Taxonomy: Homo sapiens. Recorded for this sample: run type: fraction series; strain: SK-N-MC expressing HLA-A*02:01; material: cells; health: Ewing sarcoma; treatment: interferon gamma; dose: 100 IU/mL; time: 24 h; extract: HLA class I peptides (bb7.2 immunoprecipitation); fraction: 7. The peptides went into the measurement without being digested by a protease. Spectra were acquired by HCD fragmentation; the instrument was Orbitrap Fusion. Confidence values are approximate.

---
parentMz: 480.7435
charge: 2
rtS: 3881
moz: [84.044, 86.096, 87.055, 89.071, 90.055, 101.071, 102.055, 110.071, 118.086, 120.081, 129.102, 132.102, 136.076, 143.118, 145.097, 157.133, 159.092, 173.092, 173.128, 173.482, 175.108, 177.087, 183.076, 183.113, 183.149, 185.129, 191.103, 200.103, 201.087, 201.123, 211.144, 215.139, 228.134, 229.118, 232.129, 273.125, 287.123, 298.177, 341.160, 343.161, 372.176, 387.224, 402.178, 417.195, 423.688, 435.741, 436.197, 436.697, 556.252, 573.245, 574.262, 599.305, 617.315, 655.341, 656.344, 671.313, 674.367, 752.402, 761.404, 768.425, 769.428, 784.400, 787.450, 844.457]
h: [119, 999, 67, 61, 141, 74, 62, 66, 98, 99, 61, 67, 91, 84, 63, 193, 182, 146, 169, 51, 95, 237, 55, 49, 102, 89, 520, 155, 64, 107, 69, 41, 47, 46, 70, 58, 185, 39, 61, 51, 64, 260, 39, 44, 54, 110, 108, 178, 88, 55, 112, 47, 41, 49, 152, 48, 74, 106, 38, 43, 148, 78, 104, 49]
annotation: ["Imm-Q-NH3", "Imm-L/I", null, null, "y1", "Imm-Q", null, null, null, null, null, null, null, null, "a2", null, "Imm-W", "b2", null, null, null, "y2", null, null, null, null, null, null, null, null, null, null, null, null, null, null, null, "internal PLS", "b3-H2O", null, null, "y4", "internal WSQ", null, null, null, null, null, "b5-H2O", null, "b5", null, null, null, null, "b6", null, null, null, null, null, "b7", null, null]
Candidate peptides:
1. ATWSQPLSA (confidence 98%)
PTMs: none; Mass error: +1.2 ppm; Cleavages seen: 5 of 8; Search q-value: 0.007; Protein's organism: Homo sapiens; Precursor neutral mass: 959.472 Da; Order not fixed by the main ion series: A1-T2, W3-Q5